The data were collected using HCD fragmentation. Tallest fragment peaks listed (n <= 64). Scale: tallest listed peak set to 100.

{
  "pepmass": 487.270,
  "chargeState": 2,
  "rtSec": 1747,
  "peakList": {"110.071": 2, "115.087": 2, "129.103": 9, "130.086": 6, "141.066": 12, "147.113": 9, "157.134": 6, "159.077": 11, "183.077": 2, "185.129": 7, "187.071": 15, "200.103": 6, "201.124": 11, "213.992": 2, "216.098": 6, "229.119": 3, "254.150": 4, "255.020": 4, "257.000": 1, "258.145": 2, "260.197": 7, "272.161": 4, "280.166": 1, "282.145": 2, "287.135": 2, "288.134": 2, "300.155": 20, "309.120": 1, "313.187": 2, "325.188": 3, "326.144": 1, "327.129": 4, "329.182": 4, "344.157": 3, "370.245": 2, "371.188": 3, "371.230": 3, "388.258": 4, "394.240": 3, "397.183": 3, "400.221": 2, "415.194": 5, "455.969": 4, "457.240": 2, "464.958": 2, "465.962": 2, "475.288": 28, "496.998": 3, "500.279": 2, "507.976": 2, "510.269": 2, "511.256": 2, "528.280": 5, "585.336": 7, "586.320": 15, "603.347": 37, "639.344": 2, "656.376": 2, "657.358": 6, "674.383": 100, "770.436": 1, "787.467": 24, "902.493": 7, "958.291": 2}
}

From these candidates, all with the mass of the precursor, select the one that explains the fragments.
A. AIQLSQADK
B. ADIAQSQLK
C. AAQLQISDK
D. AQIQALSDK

Choice B, ADIAQSQLK. Matched b and y ions: 4 for A, 12 for B, 2 for C and 4 for D.

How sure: firm, 99%
Identified fragments:
m/z 674.383: y6
m/z 603.347: y5
m/z 475.288: y4
m/z 787.467: y7
m/z 300.155: b3
m/z 187.071: b2
m/z 586.320: y5-17
m/z 201.124: internal DI-28
m/z 159.077: a2
m/z 147.113: y1
m/z 129.103: y1-18
m/z 260.197: y2
m/z 585.336: y5-18
m/z 902.493: y8
m/z 185.129: internal IA
m/z 657.358: y6-17
m/z 157.134: internal IA-28
m/z 200.103: internal AQ
m/z 216.098: internal QS
m/z 130.086: y1-17
m/z 415.194: internal AQSQ
m/z 272.161: a3
m/z 388.258: y3
m/z 329.182: y6-17^2
m/z 394.240: y7^2
m/z 229.119: internal DI
m/z 344.157: internal QSQ
m/z 371.188: b4
m/z 371.230: y3-17
m/z 370.245: y3-18
m/z 313.187: internal IAQ
m/z 457.240: internal QSQL
m/z 282.145: b3-18
m/z 400.221: internal IAQS
m/z 287.135: internal AQS
m/z 656.376: y6-18
m/z 770.436: y7-17
m/z 326.144: internal QSQ-18